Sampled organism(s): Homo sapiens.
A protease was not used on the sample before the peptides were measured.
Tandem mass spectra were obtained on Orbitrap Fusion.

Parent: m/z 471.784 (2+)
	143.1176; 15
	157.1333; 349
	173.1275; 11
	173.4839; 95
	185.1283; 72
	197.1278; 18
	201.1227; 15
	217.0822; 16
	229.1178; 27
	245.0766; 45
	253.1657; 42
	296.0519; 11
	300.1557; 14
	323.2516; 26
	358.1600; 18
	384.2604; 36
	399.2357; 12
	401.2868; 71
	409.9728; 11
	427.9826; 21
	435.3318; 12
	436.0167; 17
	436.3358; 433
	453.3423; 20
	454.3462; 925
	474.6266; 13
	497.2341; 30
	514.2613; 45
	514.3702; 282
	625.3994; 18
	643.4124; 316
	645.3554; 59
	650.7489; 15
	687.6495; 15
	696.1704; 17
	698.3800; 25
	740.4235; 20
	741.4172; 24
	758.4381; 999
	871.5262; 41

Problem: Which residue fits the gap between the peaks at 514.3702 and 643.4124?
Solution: The peaks are 129.0422 apart, matching glutamate (E) with residue mass 129.0426.

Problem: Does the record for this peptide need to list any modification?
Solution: None.

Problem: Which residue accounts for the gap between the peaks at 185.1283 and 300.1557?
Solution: Here the gap is 115.0274, a match for aspartate (D) with its residue mass of 115.0269.

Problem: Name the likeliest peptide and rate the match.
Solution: {"ALDEIRLL": 0.99}

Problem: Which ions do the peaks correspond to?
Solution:
- 758.4381: y6
- 157.1333: a2
- 643.4124: y5
- 514.3702: y4
- 185.1283: b2
- 401.2868: y3
- 514.2613: int. DEIR
- 245.0766: int. DE
- 871.5262: y7
- 384.2604: y3-NH3
- 229.1178: int. LD
- 698.3800: b6
- 741.4172: y6-NH3
- 740.4235: y6-H2O
- 358.1600: int. LDE
- 625.3994: y5-H2O
- 217.0822: int. DE-CO
- 201.1227: int. LD-CO
- 300.1557: b3
- 399.2357: int. EIR

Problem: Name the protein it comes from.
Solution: SRSF protein kinase 1 (SRPK1, Q96SB4), residues 121 to 128.

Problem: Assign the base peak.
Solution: The identity of the m/z 758.4381 peak is y6: the last 6 residues (DEIRLL), charge 1+.

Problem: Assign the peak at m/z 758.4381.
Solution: mz=758.4381; ion=y6; description=the last 6 residues (DEIRLL), charge 1+